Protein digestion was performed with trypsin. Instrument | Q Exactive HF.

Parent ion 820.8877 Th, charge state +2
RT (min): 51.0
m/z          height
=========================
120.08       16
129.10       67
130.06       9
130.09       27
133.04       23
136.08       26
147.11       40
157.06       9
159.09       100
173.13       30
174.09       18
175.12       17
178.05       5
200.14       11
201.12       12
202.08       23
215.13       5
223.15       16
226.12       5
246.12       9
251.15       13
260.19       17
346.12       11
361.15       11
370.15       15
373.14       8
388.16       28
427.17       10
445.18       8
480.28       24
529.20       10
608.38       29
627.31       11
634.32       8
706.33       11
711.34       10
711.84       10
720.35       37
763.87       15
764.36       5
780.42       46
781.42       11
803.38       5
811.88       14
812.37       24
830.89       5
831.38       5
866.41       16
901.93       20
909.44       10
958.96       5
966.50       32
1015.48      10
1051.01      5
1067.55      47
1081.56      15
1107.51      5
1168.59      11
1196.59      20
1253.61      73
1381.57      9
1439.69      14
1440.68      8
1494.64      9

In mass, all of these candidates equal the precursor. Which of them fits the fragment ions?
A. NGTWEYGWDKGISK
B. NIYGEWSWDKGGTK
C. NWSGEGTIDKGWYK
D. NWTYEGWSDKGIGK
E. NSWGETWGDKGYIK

E, NSWGETWGDKGYIK. b and y ions with a match: 3 for A, 3 for B, 9 for C, 3 for D and 16 for E.

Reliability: confident
Peak annotations:
  129.10 y_1-H2O
  130.09 y_1-NH3
  136.08 imm(Y)
  147.11 y_1
  159.09 imm(W)
  174.09 a_2
  202.08 b_2
  260.19 y_2
  370.15 b_3-H2O
  388.16 b_3
  427.17 b_4-H2O
  445.18 b_4
  480.28 y_4
  608.38 y_5
  627.31 y_11^2
  711.34 y_12-H2O^2
  711.84 y_12-NH3^2
  720.35 y_12^2
  780.42 y_7
  811.88 p-H2O^2
  812.37 p-NH3^2
  966.50 y_8
  1067.55 y_9
  1196.59 y_10
  1253.61 y_11
  1381.57 b_12
  1439.69 y_12